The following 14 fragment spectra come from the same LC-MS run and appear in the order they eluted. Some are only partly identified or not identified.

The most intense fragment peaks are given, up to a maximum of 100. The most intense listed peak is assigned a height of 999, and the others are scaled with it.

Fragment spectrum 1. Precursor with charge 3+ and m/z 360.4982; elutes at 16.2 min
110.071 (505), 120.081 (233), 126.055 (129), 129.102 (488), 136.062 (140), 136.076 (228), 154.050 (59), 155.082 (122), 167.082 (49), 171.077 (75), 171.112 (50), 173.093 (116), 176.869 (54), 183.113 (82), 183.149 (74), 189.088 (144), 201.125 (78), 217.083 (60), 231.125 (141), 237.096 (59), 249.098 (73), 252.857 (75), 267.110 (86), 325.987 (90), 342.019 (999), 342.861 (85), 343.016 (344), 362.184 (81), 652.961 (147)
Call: no reliable match
Precursor neutral mass: 1078.473 Da

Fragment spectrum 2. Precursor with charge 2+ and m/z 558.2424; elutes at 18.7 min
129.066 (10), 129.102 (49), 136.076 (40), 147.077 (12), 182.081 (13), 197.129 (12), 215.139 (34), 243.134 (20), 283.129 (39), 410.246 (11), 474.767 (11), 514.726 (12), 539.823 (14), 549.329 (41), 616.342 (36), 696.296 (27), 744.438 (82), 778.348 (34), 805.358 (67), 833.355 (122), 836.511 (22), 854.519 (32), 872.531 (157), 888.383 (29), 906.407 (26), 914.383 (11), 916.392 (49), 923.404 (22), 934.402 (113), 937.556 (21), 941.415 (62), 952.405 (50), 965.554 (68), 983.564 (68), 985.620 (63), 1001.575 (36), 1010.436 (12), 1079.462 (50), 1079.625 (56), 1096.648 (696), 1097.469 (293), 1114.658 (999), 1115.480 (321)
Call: none found
Precursor neutral mass: 1114.470 Da

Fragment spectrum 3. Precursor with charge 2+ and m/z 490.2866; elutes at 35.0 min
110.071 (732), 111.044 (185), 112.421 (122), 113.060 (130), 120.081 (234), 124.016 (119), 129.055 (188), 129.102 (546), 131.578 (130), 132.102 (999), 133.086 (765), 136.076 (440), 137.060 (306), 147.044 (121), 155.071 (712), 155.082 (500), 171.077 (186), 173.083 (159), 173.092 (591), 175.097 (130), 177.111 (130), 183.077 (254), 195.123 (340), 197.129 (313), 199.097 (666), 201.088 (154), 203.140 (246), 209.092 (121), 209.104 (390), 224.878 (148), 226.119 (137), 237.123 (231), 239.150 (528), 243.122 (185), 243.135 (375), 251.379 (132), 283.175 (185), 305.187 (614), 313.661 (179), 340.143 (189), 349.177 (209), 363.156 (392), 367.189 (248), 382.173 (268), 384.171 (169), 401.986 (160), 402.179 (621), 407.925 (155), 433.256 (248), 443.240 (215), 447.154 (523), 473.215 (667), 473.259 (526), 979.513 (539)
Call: unidentified
Precursor neutral mass: 978.559 Da

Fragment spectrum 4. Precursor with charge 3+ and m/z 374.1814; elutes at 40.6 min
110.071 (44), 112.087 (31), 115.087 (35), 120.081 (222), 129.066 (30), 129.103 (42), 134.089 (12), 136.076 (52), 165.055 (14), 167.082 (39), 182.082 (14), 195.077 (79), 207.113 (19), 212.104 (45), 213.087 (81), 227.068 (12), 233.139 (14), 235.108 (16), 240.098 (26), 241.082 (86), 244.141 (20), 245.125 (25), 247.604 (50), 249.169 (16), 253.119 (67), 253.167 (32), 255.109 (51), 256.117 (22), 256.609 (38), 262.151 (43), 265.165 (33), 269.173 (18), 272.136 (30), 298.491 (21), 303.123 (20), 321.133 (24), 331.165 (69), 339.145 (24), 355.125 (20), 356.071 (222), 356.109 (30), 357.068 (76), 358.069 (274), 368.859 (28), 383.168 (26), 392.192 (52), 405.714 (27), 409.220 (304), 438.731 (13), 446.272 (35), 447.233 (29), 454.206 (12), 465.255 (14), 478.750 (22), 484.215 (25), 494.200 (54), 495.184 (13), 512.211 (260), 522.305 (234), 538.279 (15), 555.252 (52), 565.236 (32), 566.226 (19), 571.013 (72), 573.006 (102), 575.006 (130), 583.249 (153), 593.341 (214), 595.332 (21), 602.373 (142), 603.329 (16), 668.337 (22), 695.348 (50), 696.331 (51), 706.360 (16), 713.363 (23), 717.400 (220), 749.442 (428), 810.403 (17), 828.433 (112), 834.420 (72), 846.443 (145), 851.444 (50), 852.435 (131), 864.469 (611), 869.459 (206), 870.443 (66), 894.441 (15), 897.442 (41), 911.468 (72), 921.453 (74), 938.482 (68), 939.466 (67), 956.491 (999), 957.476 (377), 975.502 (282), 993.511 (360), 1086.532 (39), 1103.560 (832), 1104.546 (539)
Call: QSHTEIGVSY
Confidence in the match: 80%
Precursor neutral mass: 1119.522 Da
Explained peaks: 110.071 = immonium H | 136.076 = immonium Y | 182.082 = y1 | 454.206 = b4 | 555.252 = a5 | 565.236 = b5-H2O | 566.226 = b5-NH3 | 583.249 = b5 | 668.337 = a6 | 696.331 = b6 | 834.420 = b8-H2O | 852.435 = b8 | 921.453 = b9-H2O | 939.466 = b9
Probably mixed in: QEDRALRSF [z=3] - 253.119 = y2 | 409.220 = y3 | 522.305 = y4 | 593.341 = y5 | 713.363 = b6 | 749.442 = y6 | 864.469 = y7 | 869.459 = b7 | 956.491 = b8 | 993.511 = y8

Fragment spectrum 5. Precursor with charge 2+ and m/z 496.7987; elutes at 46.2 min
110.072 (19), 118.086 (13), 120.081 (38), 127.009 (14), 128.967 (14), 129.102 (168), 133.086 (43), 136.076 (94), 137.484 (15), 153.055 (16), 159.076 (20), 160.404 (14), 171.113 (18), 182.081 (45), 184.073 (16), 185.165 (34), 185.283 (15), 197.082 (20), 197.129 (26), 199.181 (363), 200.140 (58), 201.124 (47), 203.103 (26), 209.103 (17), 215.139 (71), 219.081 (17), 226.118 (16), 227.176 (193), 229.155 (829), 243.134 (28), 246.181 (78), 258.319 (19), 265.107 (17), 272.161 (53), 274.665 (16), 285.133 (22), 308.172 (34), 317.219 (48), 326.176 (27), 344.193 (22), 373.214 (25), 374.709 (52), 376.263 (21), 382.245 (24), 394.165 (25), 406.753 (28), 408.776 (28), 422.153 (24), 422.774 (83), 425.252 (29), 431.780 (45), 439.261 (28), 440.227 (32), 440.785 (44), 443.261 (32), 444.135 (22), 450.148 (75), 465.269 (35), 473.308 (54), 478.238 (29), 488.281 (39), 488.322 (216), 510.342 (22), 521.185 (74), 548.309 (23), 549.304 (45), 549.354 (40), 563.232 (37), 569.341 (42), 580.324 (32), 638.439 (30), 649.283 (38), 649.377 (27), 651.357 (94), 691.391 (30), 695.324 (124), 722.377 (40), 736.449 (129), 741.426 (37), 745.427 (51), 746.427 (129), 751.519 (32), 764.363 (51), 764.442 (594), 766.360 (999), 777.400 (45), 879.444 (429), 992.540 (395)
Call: TNKVHAIPL
Confidence in the match: 35%
Precursor neutral mass: 991.583 Da
Explained peaks: 110.072 = immonium H | 229.155 = y2 | 308.172 = internal VHA | 344.193 = b3 | 425.252 = b4-H2O | 443.261 = b4 | 488.281 = prec-NH3 2+ | 580.324 = b5 | 651.357 = b6 | 736.449 = a7 | 746.427 = b7-H2O | 764.442 = b7

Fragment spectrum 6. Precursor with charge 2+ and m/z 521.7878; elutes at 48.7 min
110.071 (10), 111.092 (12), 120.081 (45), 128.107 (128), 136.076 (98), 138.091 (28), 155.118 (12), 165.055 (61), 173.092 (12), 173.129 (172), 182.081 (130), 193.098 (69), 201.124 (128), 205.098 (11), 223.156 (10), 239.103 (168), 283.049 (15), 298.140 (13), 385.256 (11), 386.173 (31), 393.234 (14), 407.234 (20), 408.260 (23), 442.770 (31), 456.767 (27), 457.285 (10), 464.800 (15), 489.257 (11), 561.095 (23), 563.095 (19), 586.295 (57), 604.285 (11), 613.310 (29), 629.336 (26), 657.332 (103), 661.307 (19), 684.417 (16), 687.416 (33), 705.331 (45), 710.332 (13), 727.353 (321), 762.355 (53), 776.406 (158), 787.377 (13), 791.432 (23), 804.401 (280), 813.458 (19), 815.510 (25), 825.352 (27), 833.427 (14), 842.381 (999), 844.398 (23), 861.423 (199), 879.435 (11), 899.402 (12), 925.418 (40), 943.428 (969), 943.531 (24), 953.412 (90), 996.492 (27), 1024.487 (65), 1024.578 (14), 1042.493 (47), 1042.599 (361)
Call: unidentified
Precursor neutral mass: 1041.561 Da
Some peaks fit a peptide that may have been co-isolated: VTDNRAFGY [z=2] - 182.081 = y1 | 201.124 = b2 | 239.103 = y2 | 386.173 = y3 | 586.295 = b5 | 613.310 = y5 | 657.332 = b6 | 727.353 = y6 | 804.401 = b7 | 842.381 = y7 | 861.423 = b8 | 943.428 = y8

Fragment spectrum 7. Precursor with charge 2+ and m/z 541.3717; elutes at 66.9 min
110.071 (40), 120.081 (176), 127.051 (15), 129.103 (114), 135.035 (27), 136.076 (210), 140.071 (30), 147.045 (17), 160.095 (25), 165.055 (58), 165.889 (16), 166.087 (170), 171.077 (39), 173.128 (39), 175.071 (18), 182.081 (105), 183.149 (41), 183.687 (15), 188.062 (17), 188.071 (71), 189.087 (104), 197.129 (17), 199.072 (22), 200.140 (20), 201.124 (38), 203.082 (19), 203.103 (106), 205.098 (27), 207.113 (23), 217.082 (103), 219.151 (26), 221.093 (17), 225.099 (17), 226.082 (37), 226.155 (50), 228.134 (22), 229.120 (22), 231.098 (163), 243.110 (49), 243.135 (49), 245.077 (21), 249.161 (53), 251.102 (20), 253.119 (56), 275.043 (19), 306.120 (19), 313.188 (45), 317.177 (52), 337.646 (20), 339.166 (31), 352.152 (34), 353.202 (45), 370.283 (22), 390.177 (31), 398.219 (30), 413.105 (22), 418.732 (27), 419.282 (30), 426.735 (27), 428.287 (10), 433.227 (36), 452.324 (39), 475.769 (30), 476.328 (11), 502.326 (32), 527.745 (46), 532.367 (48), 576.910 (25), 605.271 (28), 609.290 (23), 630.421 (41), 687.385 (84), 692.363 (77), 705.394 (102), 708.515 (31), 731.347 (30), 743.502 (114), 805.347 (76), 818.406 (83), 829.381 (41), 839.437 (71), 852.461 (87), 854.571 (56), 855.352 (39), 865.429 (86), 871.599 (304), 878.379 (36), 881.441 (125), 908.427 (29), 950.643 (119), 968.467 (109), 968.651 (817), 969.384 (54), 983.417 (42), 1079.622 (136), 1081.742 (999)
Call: LPKLKKLEL
Confidence in the match: 99%
Mods: none; Theoretical neutral mass: 1080.7271 Da; Protein match: Acidic leucine-rich nuclear phosphoprotein 32 family member B (ANP32B, Q92688); Precursor neutral mass: 1080.729 Da
Explained peaks: 183.149 = a2 | 243.135 = y2-H2O | 370.283 = internal KLK | 452.324 = b4 | 502.326 = y4 | 532.367 = prec-H2O 2+ | 630.421 = y5 | 708.515 = b6 | 743.502 = y6 | 854.571 = y7-NH3 | 871.599 = y7 | 950.643 = b8 | 968.651 = y8 | 1081.742 = prec

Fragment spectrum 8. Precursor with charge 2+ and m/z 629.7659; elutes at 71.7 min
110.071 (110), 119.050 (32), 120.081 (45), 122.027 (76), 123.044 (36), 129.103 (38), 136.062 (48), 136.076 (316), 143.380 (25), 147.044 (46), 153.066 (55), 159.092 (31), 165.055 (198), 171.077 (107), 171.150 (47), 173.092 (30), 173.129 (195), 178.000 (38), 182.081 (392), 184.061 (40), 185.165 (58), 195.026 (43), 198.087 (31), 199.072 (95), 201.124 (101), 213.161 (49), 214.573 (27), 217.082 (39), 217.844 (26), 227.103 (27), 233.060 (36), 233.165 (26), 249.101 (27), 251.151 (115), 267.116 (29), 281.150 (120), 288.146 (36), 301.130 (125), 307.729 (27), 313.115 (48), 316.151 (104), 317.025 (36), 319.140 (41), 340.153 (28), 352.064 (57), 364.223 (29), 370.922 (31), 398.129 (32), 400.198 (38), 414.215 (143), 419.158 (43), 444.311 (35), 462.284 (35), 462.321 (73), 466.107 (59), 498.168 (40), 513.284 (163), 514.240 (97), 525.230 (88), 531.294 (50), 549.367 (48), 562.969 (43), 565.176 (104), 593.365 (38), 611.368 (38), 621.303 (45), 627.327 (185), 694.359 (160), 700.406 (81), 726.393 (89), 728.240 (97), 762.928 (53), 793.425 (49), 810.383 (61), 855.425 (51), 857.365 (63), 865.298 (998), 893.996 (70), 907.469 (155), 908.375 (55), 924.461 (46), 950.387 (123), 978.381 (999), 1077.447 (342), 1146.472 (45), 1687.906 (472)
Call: unassigned
Precursor neutral mass: 1257.517 Da

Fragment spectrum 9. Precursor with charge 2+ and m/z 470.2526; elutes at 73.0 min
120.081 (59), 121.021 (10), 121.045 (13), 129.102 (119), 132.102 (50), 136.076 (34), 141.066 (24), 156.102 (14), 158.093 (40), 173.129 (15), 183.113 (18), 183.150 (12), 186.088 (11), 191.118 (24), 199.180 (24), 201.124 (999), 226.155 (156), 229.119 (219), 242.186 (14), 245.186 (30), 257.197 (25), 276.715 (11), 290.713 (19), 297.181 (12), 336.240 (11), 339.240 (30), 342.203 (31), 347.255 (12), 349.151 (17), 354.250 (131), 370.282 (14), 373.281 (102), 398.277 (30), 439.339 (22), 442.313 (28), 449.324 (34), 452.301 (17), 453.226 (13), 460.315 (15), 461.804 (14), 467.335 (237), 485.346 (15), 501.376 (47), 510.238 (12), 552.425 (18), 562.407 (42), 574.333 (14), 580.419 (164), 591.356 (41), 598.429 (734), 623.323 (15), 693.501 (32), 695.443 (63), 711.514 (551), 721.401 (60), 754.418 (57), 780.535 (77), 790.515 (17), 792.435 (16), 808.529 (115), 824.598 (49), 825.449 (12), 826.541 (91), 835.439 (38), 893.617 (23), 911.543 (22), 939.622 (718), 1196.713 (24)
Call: NAYMKSLL
Confidence in the match: 90%
Mods: none; Theoretical neutral mass: 938.4895 Da; Protein match: Neutrophil cytosol factor 4 (NCF4, Q15080); Precursor neutral mass: 938.491 Da
Explained peaks: 132.102 = y1 | 136.076 = immonium Y | 158.093 = a2 | 186.088 = b2 | 245.186 = y2 | 349.151 = b3 | 460.315 = y4 | 574.333 = y5-NH3 | 591.356 = y5 | 754.418 = y6 | 825.449 = y7

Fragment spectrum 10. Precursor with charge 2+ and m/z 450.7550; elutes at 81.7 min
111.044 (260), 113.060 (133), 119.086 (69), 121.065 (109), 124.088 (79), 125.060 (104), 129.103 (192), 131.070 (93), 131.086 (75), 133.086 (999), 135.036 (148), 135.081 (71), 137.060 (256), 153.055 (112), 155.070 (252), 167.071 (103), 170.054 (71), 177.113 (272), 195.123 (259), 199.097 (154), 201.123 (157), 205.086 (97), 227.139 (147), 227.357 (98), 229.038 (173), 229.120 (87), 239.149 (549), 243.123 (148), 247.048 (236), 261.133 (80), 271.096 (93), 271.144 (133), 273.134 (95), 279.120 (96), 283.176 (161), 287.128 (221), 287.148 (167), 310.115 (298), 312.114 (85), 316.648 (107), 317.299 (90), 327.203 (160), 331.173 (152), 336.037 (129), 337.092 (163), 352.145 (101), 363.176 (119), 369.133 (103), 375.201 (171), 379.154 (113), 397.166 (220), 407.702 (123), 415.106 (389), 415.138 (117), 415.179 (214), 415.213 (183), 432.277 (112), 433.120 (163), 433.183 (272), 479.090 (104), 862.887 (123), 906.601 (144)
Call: no peptide assigned
Precursor neutral mass: 899.495 Da

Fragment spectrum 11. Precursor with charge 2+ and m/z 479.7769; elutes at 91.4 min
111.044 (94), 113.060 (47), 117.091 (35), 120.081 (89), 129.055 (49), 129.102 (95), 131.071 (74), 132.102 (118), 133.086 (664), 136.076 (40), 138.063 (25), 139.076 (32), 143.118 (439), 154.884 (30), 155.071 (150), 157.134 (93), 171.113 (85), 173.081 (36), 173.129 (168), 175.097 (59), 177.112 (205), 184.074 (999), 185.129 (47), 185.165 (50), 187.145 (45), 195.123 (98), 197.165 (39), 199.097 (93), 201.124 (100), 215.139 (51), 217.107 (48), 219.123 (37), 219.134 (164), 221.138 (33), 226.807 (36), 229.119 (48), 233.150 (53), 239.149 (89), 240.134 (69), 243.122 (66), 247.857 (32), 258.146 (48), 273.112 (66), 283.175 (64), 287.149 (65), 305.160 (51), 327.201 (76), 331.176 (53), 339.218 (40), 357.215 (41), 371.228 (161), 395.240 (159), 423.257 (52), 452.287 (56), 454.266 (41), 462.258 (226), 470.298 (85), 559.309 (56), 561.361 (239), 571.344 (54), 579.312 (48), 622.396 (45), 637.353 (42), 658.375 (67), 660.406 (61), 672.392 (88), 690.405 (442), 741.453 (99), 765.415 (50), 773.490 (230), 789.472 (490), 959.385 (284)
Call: no confident match
Precursor neutral mass: 957.539 Da

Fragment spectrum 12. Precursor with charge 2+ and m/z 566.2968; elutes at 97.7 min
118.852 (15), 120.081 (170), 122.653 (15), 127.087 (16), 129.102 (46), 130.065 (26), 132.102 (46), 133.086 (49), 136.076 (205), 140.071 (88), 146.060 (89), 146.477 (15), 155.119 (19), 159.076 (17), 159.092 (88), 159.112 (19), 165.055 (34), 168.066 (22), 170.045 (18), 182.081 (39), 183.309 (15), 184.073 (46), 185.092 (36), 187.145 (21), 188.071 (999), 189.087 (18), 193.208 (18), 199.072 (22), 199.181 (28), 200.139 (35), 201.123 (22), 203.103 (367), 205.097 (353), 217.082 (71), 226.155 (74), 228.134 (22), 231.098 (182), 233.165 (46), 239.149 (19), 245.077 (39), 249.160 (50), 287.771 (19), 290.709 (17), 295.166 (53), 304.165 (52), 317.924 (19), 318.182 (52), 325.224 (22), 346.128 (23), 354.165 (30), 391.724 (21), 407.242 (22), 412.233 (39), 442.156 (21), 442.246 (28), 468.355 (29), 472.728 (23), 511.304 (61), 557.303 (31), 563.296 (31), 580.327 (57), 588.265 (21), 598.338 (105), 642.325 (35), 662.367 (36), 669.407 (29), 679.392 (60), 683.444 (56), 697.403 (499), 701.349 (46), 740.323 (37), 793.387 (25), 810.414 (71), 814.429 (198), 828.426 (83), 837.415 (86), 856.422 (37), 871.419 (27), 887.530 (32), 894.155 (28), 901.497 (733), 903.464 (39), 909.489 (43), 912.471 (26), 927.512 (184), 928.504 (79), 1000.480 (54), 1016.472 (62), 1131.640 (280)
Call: TEPKWVSVW
Confidence in the match: 75%
Precursor neutral mass: 1130.579 Da
Explained peaks: 159.092 = immonium W | 203.103 = a2 | 205.097 = y1 | 231.098 = b2 | 304.165 = y2 | 412.233 = internal PKW | 442.246 = y7-H2O 2+ | 511.304 = internal PKWV | 598.338 = internal PKWVS | 642.325 = b5 | 697.403 = internal PKWVSV | 810.414 = b7-H2O | 828.426 = b7 | 901.497 = y7 | 909.489 = b8-H2O

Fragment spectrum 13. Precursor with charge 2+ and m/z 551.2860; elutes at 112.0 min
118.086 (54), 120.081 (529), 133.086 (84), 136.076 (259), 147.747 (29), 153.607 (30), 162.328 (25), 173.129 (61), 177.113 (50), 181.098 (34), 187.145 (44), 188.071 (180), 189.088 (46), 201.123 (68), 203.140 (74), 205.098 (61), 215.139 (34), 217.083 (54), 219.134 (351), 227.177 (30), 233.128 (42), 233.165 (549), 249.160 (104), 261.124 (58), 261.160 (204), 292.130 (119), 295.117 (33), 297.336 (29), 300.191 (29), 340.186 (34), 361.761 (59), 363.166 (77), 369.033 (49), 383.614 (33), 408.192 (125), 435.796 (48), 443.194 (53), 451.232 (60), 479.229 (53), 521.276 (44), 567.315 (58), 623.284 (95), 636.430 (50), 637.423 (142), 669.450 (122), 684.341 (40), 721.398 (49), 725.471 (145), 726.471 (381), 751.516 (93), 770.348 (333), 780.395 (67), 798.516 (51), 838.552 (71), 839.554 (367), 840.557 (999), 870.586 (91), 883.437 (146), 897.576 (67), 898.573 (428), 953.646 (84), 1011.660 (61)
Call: YQAPYFLTV
Confidence in the match: 95%
Mods: none; Theoretical neutral mass: 1100.5542 Da; Protein match: Phospholipid phosphatase-related protein type 4 (PLPPR4, Q7Z2D5); Precursor neutral mass: 1100.557 Da
Explained peaks: 118.086 = y1 | 120.081 = immonium F | 136.076 = immonium Y | 201.123 = y2-H2O | 219.134 = y2 | 292.130 = b2 | 363.166 = b3 | 408.192 = internal PYF | 443.194 = b4-NH3 | 479.229 = internal APYF | 521.276 = internal PYFL | 623.284 = b5 | 721.398 = y6-H2O | 770.348 = b6 | 883.437 = b7

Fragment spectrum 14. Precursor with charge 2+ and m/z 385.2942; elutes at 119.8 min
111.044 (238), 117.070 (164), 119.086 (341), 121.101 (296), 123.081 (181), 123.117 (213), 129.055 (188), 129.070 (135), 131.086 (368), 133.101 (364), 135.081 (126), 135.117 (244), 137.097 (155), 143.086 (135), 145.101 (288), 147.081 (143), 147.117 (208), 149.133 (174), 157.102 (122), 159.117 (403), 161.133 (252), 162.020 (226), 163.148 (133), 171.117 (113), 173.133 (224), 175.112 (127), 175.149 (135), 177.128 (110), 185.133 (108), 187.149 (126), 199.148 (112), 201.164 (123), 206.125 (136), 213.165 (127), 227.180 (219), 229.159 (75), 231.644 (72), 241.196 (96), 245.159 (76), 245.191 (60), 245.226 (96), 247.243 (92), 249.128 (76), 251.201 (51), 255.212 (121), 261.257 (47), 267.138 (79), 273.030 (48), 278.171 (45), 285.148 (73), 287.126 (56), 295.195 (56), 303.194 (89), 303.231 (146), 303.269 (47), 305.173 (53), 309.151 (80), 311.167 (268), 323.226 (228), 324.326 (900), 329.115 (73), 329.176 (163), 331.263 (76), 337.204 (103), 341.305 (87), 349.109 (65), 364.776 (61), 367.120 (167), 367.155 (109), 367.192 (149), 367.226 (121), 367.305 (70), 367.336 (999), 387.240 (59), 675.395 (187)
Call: no confident match
Precursor neutral mass: 768.574 Da

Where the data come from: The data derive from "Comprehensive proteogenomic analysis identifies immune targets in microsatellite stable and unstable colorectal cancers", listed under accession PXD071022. Biological source: Homo sapiens. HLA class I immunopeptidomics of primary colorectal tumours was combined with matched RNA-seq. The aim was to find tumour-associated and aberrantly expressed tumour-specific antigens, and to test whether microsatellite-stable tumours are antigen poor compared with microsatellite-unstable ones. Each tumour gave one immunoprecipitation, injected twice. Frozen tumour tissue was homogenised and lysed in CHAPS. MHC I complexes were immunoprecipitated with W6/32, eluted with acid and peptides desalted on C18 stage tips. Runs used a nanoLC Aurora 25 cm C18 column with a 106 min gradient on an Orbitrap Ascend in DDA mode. Experimental condition: material: primary tumor tissue (colon); clinical group: colorectal signet ring cell carcinoma; extract: HLA class I peptides (W6/32 immunoprecipitation). Digestion protocol: none (no protease). Spectra were acquired on Orbitrap Ascend.